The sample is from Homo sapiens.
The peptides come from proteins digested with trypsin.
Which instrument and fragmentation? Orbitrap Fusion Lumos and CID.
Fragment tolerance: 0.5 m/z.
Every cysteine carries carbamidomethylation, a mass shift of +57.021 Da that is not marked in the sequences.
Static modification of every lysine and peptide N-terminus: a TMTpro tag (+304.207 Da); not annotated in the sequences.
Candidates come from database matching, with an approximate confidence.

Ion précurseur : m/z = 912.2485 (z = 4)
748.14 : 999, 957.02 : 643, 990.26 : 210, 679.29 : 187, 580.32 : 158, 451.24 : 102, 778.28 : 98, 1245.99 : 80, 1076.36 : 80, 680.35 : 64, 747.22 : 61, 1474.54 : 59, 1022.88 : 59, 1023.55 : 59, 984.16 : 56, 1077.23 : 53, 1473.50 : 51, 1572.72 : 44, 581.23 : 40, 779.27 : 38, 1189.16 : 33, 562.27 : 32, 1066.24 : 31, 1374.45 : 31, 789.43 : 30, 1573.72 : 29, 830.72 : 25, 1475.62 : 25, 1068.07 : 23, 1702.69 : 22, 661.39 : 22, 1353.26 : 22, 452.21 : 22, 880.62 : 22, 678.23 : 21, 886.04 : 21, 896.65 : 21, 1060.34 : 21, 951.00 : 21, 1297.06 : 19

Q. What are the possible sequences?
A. NSAVISWKPPADDGGSWITNYVVEK - firm, 99%

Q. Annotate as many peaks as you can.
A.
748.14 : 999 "b8²⁺", 957.02 : 643 "b21³⁺", 990.26 : 210 "?", 679.29 : 187 "y3", 580.32 : 158 "y2", 451.24 : 102 "y1", 778.28 : 98 "y4", 1245.99 : 80 "b18²⁺", 1076.36 : 80 "?", 680.35 : 64 "y3 M+1", 747.22 : 61 "?", 1474.54 : 59 "?", 1022.88 : 59 "?", 1023.55 : 59 "?", 984.16 : 56 "?", 1077.23 : 53 "?", 1473.50 : 51 "?", 1572.72 : 44 "?", 581.23 : 40 "y2 M+1", 779.27 : 38 "y4 M+1", 1189.16 : 33 "b17²⁺", 562.27 : 32 "y2-H2O", 1066.24 : 31 "?", 1374.45 : 31 "?", 789.43 : 30 "b5", 1573.72 : 29 "?", 830.72 : 25 "?", 1475.62 : 25 "?", 1068.07 : 23 "?", 1702.69 : 22 "?", 661.39 : 22 "y3-H2O", 1353.26 : 22 "b20²⁺", 452.21 : 22 "y1 M+1", 880.62 : 22 "b11²⁺", 678.23 : 21 "?", 886.04 : 21 "?", 896.65 : 21 "?", 1060.34 : 21 "?", 951.00 : 21 "?", 1297.06 : 19 "?"

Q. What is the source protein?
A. Titin (TTN, Q8WZ42), residues 31665 to 31689.

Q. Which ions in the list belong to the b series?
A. b5, b8, b11, b17, b18, b20 and b21.

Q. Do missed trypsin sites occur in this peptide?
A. Count: 0.